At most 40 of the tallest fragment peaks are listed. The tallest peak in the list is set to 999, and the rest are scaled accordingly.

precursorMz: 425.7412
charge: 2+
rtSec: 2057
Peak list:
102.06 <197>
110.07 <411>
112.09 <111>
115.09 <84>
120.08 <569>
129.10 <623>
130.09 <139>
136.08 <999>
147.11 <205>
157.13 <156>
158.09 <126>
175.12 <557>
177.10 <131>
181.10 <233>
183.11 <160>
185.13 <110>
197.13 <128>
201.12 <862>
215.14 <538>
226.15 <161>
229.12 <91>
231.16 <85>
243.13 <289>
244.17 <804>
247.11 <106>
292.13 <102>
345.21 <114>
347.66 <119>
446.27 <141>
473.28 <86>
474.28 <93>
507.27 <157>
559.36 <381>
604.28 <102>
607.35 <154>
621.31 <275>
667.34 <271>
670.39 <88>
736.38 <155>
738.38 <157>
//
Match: YQLTAVR
Confidence: 0.40
Alternative assignments: YQLAVTR, probability 0.20
Different peptides fit this precursor.
Explained peaks (top candidate): imm(R-NH3) = 112.09 | imm(Y) = 136.08 | y1-NH3+ = 158.09 | y1+ = 175.12 | b2+ = 292.13 | y4+ = 446.27 | y5+ = 559.36 | y6-NH3+ = 670.39

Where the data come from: The sample material stems from Sus scrofa domesticus. Sample conditions: strain: primary endometrial cells; material: extracellular vesicles from cell culture medium; medium: DMEM without fetal bovine serum. Enzyme used for proteolysis: trypsin. Data were collected on Q Exactive.